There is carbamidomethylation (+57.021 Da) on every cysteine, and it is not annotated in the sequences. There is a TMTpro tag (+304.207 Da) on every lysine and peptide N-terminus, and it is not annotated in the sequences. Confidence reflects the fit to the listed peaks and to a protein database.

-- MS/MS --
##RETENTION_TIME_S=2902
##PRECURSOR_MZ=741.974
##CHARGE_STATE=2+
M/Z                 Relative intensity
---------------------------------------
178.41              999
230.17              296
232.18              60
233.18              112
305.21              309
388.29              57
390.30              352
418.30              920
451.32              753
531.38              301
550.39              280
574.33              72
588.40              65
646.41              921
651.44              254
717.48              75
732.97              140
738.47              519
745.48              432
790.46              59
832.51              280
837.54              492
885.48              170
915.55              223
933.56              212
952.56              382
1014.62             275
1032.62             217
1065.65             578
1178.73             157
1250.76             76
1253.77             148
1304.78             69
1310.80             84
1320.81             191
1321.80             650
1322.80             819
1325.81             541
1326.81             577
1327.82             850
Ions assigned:
451.32  y1
550.39  y2
651.44  y3
738.47  y4
837.54  y5
952.56  y6
1065.65  y7
418.30  b1
531.38  b2
646.41  b3
745.48  b4
832.51  b5
933.56  b6
1032.62  b7
915.55  b6-H2O
1014.62  b7-H2O
390.30  a1
717.48  a4
732.97  precursor-H2O^2+
305.21  cleaved tag
Top candidate: IIDVSTVK, confident, 99%
Elemental formula: C55[13C]14H121N11[15N]4O19
Calculated monoisotopic mass: 1481.9314 Da
From protein: Oligoribonuclease, mitochondrial (REXO2, Q9Y3B8)
Location: 166-173
Organism: Homo sapiens
Observed mass: 1481.933 Da

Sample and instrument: Organism of origin: Homo sapiens. Experimental condition: strain: HCT116; material: cell lysate; extract: soluble fraction after 48-58 °C heat gradient; multiplexed treatments: water control, O-acetyl-ADP-ribose, ADP-ribose, nicotinamide, NAD, AMP (1 mM each). The enzyme used for digestion was trypsin. Which instrument and fragmentation? Orbitrap Fusion Lumos and HCD.